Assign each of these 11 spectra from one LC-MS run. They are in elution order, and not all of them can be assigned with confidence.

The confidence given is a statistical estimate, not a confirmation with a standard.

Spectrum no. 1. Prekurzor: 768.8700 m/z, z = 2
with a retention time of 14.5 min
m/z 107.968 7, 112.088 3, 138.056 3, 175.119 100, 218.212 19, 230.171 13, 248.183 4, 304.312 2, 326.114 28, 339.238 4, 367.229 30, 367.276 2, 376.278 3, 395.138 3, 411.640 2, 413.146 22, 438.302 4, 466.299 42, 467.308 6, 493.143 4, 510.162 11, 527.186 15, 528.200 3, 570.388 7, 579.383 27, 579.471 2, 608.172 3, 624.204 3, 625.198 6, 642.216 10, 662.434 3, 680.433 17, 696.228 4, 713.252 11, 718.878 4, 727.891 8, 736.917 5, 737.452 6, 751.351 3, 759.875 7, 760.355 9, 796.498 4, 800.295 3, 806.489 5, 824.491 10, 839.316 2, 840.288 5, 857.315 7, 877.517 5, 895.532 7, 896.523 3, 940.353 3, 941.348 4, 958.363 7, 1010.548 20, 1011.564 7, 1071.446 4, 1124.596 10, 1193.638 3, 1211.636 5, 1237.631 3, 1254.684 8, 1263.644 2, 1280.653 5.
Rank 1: (tmt)-HVLTGSADNSC(triox)R
How sure: fairly high
Mods: a TMT 6/10/11-plex tag on the N-terminus and trioxidation on C11 | Matched intensity: 77% | Bonds covered: 11 of 11 | Stretches of unproven order: none
Assignments: y1 175.119, b2 466.299, b1 367.229, y2 326.114, b3 579.383, y3 413.146, b8 1010.548, b4 680.433, y4 527.186, intact tag 230.171, y6 713.252, y4-NH3 510.162, y5 642.216, b9 1124.596, b6 824.491, p-NH3 2+ 760.355, b7 895.532, p-H2O 2+ 759.875, y9 958.363, y8 857.315, b5 737.452, y5-NH3 625.198, b7-H2O 877.517, b10 1211.636, y8-NH3 840.288, a1 339.238, y10 1071.446, a2 438.302, y6-NH3 696.228, y5-H2O 624.204, y9-H2O 940.353, y3-H2O 395.138, immonium R-NH3 112.088, y7 800.295

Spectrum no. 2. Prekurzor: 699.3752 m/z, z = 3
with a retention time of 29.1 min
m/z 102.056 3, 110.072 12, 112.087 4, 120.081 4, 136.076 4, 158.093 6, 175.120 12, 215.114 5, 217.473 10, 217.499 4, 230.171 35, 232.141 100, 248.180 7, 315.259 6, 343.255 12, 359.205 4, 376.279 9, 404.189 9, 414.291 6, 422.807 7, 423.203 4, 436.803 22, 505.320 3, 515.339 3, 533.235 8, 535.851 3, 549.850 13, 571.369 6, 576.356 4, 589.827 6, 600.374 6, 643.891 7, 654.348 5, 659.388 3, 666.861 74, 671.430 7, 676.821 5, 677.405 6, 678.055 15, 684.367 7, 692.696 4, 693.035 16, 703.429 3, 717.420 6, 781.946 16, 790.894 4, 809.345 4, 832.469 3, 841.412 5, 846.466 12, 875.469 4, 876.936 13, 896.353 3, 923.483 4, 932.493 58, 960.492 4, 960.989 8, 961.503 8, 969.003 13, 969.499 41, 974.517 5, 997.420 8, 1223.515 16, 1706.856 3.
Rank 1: (tmt)-LATK(tmt)PETSFEEGDGR via the M+1 peak
How sure: high
Mods: a TMT 6/10/11-plex tag on the N-terminus and a TMT 6/10/11-plex tag on K4 | Matched intensity: 58% | Bonds covered: 12 of 14 | Protein: PPFIA binding protein 1 (Ppfibp1, A0A8I6ATF2) | Stretches of unproven order: P5-E6, G12-D13
Assignments: y2 232.141, b13 2+ 932.493, intact tag 230.171, b4 2+ 436.803, y11 1223.515, p-H2O 3+ 693.035, b10 2+ 781.946, b6 2+ 549.850, y14 2+ 876.936, y1 175.120, b11 2+ 846.466, b1 343.255, y4 404.189, y9 997.420, y5 533.235, b8 2+ 643.891, b9 2+ 717.420, y1-NH3 158.093, a1 315.259, b2 414.291, b7 2+ 600.374, y13 2+ 841.412, y2-NH3 215.114, b13-H2O 2+ 923.483, y12 2+ 790.894, immonium R-NH3 112.087, y7 809.345, immonium F 120.081, b3 515.339, immonium E 102.056

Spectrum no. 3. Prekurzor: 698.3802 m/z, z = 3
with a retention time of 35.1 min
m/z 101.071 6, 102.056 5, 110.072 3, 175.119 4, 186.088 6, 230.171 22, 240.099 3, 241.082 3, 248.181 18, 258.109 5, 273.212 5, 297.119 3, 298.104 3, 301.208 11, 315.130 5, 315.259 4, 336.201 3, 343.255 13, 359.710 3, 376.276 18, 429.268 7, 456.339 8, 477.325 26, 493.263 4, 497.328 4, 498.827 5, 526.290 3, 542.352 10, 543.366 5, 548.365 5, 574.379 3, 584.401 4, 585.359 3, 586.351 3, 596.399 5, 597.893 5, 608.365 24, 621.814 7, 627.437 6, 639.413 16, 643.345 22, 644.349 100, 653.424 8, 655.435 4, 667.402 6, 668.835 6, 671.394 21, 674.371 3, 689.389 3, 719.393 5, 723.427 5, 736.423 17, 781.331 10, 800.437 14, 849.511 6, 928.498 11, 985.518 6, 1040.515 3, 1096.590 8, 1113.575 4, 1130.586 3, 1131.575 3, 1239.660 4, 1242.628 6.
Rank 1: (tmt)-AQLEEQGQELQMTK(tmt) via the M+2 peak
How sure: high
Mods: a TMT 6/10/11-plex tag on the N-terminus and a TMT 6/10/11-plex tag on K14 | Matched intensity: 41% | Bonds covered: 13 of 13 | Protein: FYVE and coiled-coil domain-containing protein 1 (Fyco1, D3Z9D2) | Stretches of unproven order: none
Assignments: y2 477.325, y3 608.365, intact tag 230.171, b4 671.394, y1 376.276, y4 736.423, b5 800.437, b6 928.498, b1 301.208, b3 542.352, b2 429.268, b7 985.518, immonium Q 101.071, y5 849.511, b9 1242.628, internal EQG 315.130, a1 273.212, immonium E 102.056, y4-NH3 719.393, b8 1113.575, internal EQG-H2O 297.119, y4-H2O 2+ 359.710

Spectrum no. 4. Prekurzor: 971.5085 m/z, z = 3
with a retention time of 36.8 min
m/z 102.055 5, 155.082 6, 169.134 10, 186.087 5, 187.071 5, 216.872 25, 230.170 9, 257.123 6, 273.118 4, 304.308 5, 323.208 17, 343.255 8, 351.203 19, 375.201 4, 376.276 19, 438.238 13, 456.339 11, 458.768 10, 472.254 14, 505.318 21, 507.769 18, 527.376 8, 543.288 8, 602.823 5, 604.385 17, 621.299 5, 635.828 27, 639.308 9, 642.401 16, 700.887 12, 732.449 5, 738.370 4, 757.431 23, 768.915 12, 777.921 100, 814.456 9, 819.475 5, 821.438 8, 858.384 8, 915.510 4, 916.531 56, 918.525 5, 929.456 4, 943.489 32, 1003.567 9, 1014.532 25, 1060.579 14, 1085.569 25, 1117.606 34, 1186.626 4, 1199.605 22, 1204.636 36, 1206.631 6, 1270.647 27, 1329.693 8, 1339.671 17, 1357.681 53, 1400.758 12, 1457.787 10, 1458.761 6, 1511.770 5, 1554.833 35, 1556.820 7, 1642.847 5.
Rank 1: (tmt)-IIADDGEAANASPGPVSGGSPSQVEK(tmt) via the M+1 peak
How sure: high
Mods: a TMT 6/10/11-plex tag on the N-terminus and a TMT 6/10/11-plex tag on K26 | Matched intensity: 81% | Bonds covered: 24 of 25 | Protein: A-kinase anchor protein SPHKAP (Sphkap, P0C6C0) | Stretches of unproven order: P15-V16
Assignments: y14 2+ 777.921, y6 916.531, b12 1357.681, y10 1204.636, y14 1554.833, y9 1117.606, b7 943.489, b11 1270.647, b9 1085.569, b8 1014.532, b5 757.431, b10 1199.605, y2 505.318, internal PGPV 351.203, y1 376.276, b12-H2O 1339.671, y3 604.385, b4 642.401, y8 1060.579, internal PGPVS 438.238, y12 2+ 700.887, y14-H2O 2+ 768.915, y12 1400.758, b2 456.339, y6 2+ 458.768, y13 1457.787, y7 1003.567, intact tag 230.170, b6 814.456, y15 2+ 821.438, a12 1329.693, b1 343.255, b3 527.376, internal AAN 257.123, internal PG 155.082, internal AN 186.087, b14 1511.770, y5 819.475, y4 732.449, immonium E 102.055, internal AD 187.071, y10 2+ 602.823, y10-H2O 1186.626, internal NAS 273.118

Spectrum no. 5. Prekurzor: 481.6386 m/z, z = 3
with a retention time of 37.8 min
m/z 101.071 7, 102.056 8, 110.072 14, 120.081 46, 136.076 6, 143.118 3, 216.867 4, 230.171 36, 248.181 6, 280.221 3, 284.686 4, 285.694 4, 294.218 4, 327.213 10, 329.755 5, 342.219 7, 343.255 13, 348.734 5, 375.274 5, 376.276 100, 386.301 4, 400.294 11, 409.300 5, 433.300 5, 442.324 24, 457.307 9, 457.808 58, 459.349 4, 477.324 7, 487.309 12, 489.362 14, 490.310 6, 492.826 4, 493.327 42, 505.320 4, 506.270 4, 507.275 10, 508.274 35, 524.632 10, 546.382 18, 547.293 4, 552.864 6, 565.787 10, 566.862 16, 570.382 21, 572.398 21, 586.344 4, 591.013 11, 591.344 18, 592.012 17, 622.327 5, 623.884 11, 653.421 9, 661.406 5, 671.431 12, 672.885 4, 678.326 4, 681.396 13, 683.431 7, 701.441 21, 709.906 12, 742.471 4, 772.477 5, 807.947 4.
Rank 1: (tmt)-LVQTAELT(-h2o)K(tmt)
How sure: low
Not ruled out: (tmt)-LVQTAE(-h2o)LTK(tmt) (very low)
Assignments for the leading candidate: y1 376.276, intact tag 230.171, b2 442.324, y3 572.398, y4 701.441, b3 570.382, b1 343.255, b4 671.431, b4-H2O 653.421, immonium E 102.056, y4-H2O 683.431, y4-H2O 2+ 342.219, immonium Q 101.071, y5 772.477, b5 742.471

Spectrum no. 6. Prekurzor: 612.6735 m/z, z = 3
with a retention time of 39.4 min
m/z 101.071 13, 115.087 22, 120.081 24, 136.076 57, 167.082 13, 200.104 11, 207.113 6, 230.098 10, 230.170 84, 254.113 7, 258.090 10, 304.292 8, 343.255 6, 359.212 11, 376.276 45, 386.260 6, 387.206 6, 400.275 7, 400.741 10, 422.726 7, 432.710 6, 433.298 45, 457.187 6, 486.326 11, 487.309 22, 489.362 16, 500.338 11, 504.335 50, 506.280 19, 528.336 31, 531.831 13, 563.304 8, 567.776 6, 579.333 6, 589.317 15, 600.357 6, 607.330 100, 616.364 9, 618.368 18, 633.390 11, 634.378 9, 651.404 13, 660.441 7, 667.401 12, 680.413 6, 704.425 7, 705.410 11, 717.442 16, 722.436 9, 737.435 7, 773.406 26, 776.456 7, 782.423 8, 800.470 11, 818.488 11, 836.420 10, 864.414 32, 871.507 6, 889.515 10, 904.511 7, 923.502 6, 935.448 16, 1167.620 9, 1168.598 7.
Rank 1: (tmt)-LTSSVTAYDYAGK(tmt) via the M+2 peak
How sure: high
Mods: a TMT 6/10/11-plex tag on the N-terminus and a TMT 6/10/11-plex tag on K13 | Matched intensity: 41% | Bonds covered: 10 of 12 | Stretches of unproven order: T2-S4
Assignments: intact tag 230.170, immonium Y 136.076, y3 504.335, y2 433.298, y1 376.276, y3-NH3 487.309, b4 618.368, b5 717.442, y4 667.401, b6 818.488, b6-H2O 800.470, y3-H2O 486.326, b7 889.515, b9 1167.620, y5 782.423, b4-H2O 600.357, b1 343.255, b7-H2O 871.507

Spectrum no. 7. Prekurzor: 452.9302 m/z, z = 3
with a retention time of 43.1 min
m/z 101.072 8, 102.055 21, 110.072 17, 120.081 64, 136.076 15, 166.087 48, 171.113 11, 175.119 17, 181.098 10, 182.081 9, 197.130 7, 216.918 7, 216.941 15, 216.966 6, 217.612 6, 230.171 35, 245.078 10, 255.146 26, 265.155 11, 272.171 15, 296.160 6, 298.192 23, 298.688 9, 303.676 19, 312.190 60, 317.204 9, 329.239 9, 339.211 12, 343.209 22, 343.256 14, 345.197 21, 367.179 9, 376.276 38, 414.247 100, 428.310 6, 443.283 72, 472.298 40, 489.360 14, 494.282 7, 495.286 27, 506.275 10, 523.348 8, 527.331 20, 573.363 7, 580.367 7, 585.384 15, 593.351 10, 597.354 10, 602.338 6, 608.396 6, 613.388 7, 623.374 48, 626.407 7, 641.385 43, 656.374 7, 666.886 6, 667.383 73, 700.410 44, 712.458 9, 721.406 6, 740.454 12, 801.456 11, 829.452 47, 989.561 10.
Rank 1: (tmt)-LEIDEIAAPR via the M+1 peak
How sure: high
Mods: a TMT 6/10/11-plex tag on the N-terminus | Matched intensity: 33% | Bonds covered: 9 of 9 | Protein: N(6)-adenosine-methyltransferase non-catalytic subunit METTL14 (Mettl14, A6HVI9) | Stretches of unproven order: none
Assignments: y4 414.247, b5 829.452, b4 700.410, b2 472.298, intact tag 230.171, y2-NH3 255.146, y3 343.209, immonium E 102.055, y5 527.331, y1 175.119, b3 585.384, y2 272.171, b1 343.256, a5 801.456, y6 656.374

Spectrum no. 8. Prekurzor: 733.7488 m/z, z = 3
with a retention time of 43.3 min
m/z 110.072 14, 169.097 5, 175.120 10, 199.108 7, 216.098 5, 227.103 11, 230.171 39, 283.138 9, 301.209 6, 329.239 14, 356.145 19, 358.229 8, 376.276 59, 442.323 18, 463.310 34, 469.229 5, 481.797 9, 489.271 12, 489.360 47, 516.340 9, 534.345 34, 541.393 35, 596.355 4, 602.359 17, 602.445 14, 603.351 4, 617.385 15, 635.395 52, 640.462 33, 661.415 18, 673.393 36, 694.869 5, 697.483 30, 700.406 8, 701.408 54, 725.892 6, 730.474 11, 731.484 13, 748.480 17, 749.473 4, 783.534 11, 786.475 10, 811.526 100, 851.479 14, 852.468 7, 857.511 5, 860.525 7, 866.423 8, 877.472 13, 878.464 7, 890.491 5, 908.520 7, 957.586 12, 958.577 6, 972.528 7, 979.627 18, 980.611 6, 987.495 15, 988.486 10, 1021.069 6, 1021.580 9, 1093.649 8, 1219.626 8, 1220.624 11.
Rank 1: (tmt)-VIVVGNPANTN(-nh3)C(cam)LTASK(tmt)
How sure: medium
Not ruled out: (tmt)-VIVVGNPAN(-nh3)TNC(cam)LTASK(tmt) (very low)
Assignments for the leading candidate: b6 811.526, y1 376.276, y4 635.395, intact tag 230.171, b3 541.393, y2 463.310, y3 534.345, b4 640.462, b5 697.483, b2 442.323, b8 979.627, y5 748.480, y4-H2O 617.385, b1 329.239, y9 1220.624, a6 783.534, y5-H2O 730.474, y3-H2O 516.340, b9 1093.649, y6 908.520, y6-H2O 890.491, internal NT 216.098, internal PA 169.097

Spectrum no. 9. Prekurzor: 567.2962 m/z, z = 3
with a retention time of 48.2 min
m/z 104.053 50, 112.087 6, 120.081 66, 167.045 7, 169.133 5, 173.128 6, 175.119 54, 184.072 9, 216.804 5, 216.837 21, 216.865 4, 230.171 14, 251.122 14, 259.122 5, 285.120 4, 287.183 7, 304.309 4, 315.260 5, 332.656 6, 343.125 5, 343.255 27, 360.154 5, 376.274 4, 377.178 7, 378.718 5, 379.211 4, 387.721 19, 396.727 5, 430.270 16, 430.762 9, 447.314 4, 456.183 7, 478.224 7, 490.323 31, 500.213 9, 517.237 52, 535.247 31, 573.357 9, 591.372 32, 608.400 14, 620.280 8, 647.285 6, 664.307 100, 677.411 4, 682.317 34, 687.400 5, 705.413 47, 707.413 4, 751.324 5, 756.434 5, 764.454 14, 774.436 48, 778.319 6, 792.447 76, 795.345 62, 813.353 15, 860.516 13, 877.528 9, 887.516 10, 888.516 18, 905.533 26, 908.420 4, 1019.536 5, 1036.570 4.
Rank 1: no reliable match

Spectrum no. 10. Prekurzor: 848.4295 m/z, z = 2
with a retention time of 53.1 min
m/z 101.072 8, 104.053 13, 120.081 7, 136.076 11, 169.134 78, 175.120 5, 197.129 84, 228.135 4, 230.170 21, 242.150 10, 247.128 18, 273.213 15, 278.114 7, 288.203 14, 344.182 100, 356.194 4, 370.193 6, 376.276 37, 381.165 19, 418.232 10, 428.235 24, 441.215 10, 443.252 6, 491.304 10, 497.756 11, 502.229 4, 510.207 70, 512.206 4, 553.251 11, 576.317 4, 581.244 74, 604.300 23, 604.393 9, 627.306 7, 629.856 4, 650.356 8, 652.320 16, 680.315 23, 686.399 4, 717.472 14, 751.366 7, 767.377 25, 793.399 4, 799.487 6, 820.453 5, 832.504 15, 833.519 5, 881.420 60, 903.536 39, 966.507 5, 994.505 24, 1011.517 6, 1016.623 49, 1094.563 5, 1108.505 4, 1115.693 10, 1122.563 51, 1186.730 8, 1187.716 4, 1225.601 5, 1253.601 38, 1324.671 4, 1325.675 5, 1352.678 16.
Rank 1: (tmt)-GMWYNLQMVPVE
How sure: high
Mods: a TMT 6/10/11-plex tag on the N-terminus | Matched intensity: 36% | Bonds covered: 8 of 11 | Protein: Lysosomal alpha-glucosidase (Gaa, Q6P7A9) | Stretches of unproven order: G1-M2, W3-Y4, V11-E12
Assignments: y3 344.182, b5 881.420, b7 1122.563, b8 1253.601, b4 767.377, b6 994.505, intact tag 230.170, y2 247.128, b9 1352.678, immonium M 104.053, immonium Y 136.076, b2 418.232, immonium Q 101.072, y4 443.252, a7 1094.563, a9 M+1 1325.675, a6 966.507, a8 1225.601, a9 1324.671, a3 576.317, internal NLQ 356.194

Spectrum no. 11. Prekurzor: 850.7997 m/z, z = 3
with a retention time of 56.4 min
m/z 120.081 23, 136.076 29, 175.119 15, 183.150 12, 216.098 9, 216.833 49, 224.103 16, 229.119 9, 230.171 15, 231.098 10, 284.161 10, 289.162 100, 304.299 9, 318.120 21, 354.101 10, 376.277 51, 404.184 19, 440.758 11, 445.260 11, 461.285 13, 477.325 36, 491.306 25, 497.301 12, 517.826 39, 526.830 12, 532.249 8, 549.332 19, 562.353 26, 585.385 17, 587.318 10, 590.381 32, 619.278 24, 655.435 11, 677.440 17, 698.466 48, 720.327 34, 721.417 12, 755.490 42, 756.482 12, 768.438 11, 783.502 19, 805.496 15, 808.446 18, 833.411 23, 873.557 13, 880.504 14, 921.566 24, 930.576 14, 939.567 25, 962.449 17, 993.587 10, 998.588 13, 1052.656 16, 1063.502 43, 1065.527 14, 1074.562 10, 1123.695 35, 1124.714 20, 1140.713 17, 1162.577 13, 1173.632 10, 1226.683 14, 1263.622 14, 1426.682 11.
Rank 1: (tmt)-ELLLGPSIAYTVTELTSQN(deam)NR via the M+1 peak
How sure: fairly high
Mods: a TMT 6/10/11-plex tag on the N-terminus and deamidation on N19 | Matched intensity: 45% | Bonds covered: 17 of 20 | Stretches of unproven order: E1-L3, P6-S7
Assignments: y2 289.162, b4 698.466, y9 1063.502, b5 755.490, b9 1123.695, y6 720.327, immonium Y 136.076, b7 939.567, y5 619.278, b7-H2O 921.566, y7 833.411, y3 404.184, b3 585.385, y8 962.449, b8 1052.656, y1 175.119, intact tag 230.171, y11 1263.622, y10 1162.577, y12 1426.682, internal TE 231.098, internal SQ 216.098, y4 532.249

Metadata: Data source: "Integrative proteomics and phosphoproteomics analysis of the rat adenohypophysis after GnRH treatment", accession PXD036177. Species: Rattus norvegicus. Recorded for this sample: material: adenohypophysis; multiplexed conditions: negative control and GnRH (gonadorelin) treated. Proteins were proteolysed with trypsin. MS instrument: Q Exactive HF | fragmentation: HCD.